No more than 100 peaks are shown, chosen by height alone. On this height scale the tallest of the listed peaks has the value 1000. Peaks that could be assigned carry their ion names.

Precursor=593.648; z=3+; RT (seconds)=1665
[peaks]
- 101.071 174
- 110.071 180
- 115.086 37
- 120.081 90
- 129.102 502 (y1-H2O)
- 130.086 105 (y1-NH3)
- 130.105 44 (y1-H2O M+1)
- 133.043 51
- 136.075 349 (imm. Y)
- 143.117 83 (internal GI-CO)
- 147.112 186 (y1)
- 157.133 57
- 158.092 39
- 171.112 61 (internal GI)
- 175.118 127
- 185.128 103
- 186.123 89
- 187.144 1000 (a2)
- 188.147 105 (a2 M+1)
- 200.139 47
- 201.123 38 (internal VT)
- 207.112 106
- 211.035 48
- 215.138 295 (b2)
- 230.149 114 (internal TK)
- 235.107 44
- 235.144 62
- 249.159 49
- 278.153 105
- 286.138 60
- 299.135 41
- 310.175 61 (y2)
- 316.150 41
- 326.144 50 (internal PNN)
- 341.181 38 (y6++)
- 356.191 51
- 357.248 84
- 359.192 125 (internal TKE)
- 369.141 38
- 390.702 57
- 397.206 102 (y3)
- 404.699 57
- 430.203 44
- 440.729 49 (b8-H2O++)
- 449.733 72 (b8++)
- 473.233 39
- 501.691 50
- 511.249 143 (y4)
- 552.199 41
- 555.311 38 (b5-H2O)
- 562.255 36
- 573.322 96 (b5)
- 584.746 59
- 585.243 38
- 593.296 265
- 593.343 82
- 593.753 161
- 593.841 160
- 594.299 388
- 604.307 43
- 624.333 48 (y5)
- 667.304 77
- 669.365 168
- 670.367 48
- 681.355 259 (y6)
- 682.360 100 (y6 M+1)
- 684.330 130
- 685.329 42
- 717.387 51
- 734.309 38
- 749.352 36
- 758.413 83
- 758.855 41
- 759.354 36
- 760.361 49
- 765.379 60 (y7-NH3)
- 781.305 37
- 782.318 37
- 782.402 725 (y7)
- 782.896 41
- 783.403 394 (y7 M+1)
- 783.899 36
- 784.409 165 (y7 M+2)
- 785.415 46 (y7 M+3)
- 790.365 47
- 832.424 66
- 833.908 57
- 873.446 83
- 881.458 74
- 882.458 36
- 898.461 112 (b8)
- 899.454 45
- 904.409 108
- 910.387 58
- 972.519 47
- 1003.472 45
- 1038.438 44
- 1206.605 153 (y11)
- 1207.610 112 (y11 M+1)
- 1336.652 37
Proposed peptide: TLTKEPNNVTGINSYK
ID confidence: near certain
Explained intensity: 54%
Cleavages seen: 10 of 15
Order taken from the database: T1-L2, T3-E5, P6-N8

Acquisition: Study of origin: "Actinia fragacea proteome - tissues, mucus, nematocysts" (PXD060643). The sample analysed here came from Actinia fragacea. Recorded for this sample: material: nematocysts; extract: SDT buffer protein extract, trypsin digest. Proteolytic enzyme: trypsin. Acquired on Q Exactive HF.